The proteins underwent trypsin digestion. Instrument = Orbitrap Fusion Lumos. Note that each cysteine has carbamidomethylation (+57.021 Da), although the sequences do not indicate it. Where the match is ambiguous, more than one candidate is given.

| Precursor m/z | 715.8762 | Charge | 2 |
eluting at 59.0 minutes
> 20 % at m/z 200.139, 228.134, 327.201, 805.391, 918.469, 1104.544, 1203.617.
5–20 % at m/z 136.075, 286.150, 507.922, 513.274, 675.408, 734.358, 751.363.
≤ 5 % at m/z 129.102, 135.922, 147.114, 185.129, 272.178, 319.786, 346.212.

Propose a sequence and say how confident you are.
NIVWIAECVAQK (0.99)

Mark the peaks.
1104.544,y9
918.469,y8
1203.617,y10
805.391,y7
200.139,a2
228.134,b2
327.201,b3
734.358,y6
513.274,b4
346.212,y3
185.129,internal IA
147.114,y1
129.102,y1-H2O

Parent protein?
V-type proton ATPase subunit d 1 (VhaAC39-1, Q9W4P5), residues 327 to 338.